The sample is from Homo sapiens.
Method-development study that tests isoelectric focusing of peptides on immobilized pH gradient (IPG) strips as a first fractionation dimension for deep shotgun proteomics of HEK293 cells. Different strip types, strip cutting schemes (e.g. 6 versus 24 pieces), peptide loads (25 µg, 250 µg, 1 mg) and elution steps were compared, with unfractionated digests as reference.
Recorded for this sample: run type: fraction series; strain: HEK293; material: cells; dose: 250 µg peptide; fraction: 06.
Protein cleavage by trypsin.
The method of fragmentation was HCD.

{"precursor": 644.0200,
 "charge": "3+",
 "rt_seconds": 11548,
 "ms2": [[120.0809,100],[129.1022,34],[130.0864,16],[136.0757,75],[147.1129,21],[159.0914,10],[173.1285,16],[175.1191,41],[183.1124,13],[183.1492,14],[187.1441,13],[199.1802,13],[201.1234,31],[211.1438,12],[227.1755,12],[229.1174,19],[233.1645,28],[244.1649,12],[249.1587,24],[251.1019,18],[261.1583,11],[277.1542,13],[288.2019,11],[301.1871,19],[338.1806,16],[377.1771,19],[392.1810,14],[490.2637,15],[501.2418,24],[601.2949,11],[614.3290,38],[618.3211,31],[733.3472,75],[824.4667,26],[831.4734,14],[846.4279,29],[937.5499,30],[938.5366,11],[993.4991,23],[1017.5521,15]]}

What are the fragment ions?
  175.1191 y1 +R
  377.1771 y3 +SN(+0.98)
  490.2637 y4 +L
  618.3211 y5 +Q
  733.3472 y6 +D
  846.4279 y7 +I
  993.4991 y8 +F
  201.1234 b2 +TV
  338.1806 b3 +H
  501.2418 b4 +Y
  614.3290 b5 +L
  824.4667 b7 +PI
  937.5499 b8 +L
  601.2949 y5-NH3
  183.1124 b2-H2O
  173.1285 a2
  183.1492 internal LP-CO
  199.1802 internal IL-CO
  211.1438 internal LP
  227.1755 internal IL
  229.1174 internal ID
  233.1645 internal LF-CO
  249.1587 internal YL-CO
  261.1583 internal LF
  277.1542 internal YL
  120.0809 imm(F)
  136.0757 imm(Y)

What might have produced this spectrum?
TVHYLPILFIDQLSN(+0.98)R - very high

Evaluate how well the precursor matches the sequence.
The calculated m/z equals 644.0193; accordingly, the error equals +1.1 ppm.

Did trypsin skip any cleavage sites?
It has none.

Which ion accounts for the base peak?
m/z 120.0809 corresponds to imm(F), i.e. the immonium ion of phenylalanine.